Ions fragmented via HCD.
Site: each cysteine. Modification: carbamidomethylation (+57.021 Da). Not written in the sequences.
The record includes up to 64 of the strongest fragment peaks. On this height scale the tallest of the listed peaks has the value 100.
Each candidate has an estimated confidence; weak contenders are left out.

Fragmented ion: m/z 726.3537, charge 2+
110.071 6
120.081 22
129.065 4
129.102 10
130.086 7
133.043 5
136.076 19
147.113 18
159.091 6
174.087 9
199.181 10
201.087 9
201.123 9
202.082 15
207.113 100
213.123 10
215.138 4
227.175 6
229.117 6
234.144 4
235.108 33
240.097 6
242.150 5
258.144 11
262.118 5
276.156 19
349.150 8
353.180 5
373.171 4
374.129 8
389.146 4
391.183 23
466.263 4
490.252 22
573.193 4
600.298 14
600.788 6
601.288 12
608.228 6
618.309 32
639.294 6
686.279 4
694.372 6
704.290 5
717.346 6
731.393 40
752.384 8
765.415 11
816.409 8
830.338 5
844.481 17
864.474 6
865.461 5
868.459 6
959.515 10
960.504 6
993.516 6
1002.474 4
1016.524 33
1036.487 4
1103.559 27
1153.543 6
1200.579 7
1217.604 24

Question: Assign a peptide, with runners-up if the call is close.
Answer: SFNSGDIIQVDEK
Probability correct: 99%

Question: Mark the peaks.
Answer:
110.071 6 unknown
120.081 22 immonium F
129.065 4 unknown
129.102 10 y1-H2O
130.086 7 y1-NH3
133.043 5 unknown
136.076 19 unknown
147.113 18 y1
159.091 6 unknown
174.087 9 internal NS-CO
199.181 10 internal II-CO
201.087 9 unknown
201.123 9 internal DI-CO
202.082 15 internal NS
207.113 100 a2
213.123 10 unknown
215.138 4 unknown
227.175 6 internal II
229.117 6 internal DI
234.144 4 unknown
235.108 33 b2
240.097 6 unknown
242.150 5 internal IQ
258.144 11 y2-H2O
262.118 5 internal FN
276.156 19 y2
349.150 8 b3
353.180 5 unknown
373.171 4 y3-H2O
374.129 8 internal NSGD
389.146 4 unknown
391.183 23 y3
466.263 4 unknown
490.252 22 y4
573.193 4 unknown
600.298 14 y5-H2O
600.788 6 y11-NH3²⁺
601.288 12 y5-NH3
608.228 6 b6
618.309 32 y5
639.294 6 unknown
686.279 4 unknown
694.372 6 unknown
704.290 5 b7-NH3
717.346 6 p-H2O²⁺
731.393 40 y6
752.384 8 unknown
765.415 11 unknown
816.409 8 unknown
830.338 5 unknown
844.481 17 y7
864.474 6 unknown
865.461 5 unknown
868.459 6 unknown
959.515 10 unknown
960.504 6 unknown
993.516 6 unknown
1002.474 4 unknown
1016.524 33 y9
1036.487 4 unknown
1103.559 27 y10
1153.543 6 unknown
1200.579 7 y11-NH3
1217.604 24 y11

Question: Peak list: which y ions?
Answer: y1, y2, y3, y4, y5, y6, y7, y9, y10 and y11.

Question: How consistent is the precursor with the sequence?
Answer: Computed m/z 726.3543, giving -0.8 ppm error.